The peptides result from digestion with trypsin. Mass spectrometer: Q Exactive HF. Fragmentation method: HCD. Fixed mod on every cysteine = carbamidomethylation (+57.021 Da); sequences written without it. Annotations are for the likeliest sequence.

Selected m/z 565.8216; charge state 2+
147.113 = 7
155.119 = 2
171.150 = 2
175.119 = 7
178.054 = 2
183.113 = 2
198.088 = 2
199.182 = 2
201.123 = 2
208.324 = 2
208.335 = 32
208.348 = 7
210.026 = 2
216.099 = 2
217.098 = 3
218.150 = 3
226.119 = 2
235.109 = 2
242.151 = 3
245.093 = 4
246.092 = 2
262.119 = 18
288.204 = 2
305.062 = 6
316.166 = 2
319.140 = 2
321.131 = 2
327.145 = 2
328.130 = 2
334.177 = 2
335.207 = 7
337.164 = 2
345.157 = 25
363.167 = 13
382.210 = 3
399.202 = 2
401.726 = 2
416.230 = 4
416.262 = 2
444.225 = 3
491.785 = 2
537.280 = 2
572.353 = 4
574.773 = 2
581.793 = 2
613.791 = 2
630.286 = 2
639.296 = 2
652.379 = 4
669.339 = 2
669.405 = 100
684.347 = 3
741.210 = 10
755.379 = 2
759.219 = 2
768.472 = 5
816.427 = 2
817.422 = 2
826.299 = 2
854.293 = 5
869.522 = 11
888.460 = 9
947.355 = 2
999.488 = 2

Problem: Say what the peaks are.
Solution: 175.119 (y1 +R) | 288.204 (y2 +L) | 416.262 (y3 +Q) | 572.353 (y5 +GV) | 669.405 (y6 +P) | 335.207 (y6++) | 768.472 (y7 +V) | 869.522 (y8 +T) | 262.119 (b2 +FN) | 363.167 (b3 +T) | 652.379 (y6-NH3) | 245.093 (b2-NH3) | 345.157 (b3-H2O) | 444.225 (b4-H2O) | 183.113 (internal TV-H2O) | 198.088 (internal NT-H2O) | 201.123 (internal TV) | 216.099 (internal NT) | 242.151 (internal QL) | 382.210 (internal PGVQ)

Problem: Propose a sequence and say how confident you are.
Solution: FNTVPGVQLR (prob. 99%)

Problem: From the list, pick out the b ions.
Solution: b2 and b3.

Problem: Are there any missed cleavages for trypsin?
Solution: Count: 0.